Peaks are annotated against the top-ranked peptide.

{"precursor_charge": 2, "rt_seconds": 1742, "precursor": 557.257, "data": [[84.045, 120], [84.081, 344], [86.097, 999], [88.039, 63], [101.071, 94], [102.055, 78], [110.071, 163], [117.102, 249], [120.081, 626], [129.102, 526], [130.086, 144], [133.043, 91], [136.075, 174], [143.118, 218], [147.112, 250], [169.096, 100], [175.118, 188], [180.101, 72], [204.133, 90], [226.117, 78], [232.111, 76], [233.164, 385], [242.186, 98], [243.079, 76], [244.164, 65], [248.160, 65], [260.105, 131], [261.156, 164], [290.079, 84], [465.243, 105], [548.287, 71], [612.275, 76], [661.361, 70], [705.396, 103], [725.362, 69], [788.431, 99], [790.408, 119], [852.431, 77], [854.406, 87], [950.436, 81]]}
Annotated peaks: 147.112 [y1], 261.156 [y2], 465.243 [y4], 612.275 [y5], 725.362 [y6], 854.406 [y7], 260.105 [b2], 129.102 [y1-H2O], 130.086 [y1-NH3], 661.361 [y6-CH4SO], 790.408 [y7-CH4SO], 950.436 [y8-CH4SO], 232.111 [a2], 290.079 [internal C[Carbamidomethyl]E], 84.045 [imm. E-H2O], 84.081 [imm. K-NH3], 86.097 [imm. L/I], 102.055 [imm. E], 120.081 [imm. F], 133.043 [imm. C(cam)]
What it could be: {"VC[Carbamidomethyl]ELM[Oxidation]GFNK": "99%"}
Modifications: carbamidomethylation on C2 and oxidation on M5
Chemical formula: C47H76N12O15S2
Theoretical neutral mass: 1112.4995 Da
Bonds covered: 6 of 8
Taxon: Phaeodactylum tricornutum
Measured neutral mass: 1112.499 Da

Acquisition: The material is from Phaeodactylum tricornutum. Sample conditions: material: cells. Protease used: trypsin. Source instrument: Q Exactive Plus.